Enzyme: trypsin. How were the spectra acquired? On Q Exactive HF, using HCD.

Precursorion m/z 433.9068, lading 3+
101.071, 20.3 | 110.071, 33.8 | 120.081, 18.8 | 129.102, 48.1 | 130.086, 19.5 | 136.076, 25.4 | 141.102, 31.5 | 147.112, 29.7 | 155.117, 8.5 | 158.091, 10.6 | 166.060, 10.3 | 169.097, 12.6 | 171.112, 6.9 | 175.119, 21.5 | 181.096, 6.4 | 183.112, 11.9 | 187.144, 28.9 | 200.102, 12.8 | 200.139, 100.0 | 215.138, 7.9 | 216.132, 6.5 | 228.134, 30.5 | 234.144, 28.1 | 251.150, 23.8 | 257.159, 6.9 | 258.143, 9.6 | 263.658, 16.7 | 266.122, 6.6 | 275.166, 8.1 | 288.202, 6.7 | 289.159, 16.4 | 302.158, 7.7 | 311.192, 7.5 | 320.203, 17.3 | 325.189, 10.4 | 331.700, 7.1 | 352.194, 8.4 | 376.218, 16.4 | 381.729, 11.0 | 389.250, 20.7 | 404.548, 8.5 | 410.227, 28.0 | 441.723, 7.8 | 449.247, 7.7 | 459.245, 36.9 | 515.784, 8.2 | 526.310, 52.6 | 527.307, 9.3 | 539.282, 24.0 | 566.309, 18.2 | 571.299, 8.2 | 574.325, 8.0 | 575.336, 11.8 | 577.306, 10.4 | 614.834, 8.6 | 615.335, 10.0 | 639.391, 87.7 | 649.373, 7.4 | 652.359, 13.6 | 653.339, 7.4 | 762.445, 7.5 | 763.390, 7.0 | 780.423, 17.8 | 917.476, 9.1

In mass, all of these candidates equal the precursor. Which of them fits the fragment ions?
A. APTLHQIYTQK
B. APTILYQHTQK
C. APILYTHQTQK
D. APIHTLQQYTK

It is A, APTLHQIYTQK.

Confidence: firm
Annotated peaks: 101.071 -> imm. Q; 110.071 -> imm. H; 129.102 -> y1-H2O; 130.086 -> y1-NH3; 136.076 -> imm. Y; 141.102 -> a2; 147.112 -> y1; 169.097 -> b2; 257.159 -> y2-H2O; 258.143 -> y2-NH3; 275.166 -> y2; 376.218 -> y3; 410.227 -> y10+++; 449.247 -> int PTLH; 459.245 -> y7++; 515.784 -> y8++; 539.282 -> y4; 566.309 -> y9++; 577.306 -> b10++; 614.834 -> y10++; 615.335 -> y10++ M+1; 652.359 -> y5; 763.390 -> y6-NH3; 780.423 -> y6; 917.476 -> y7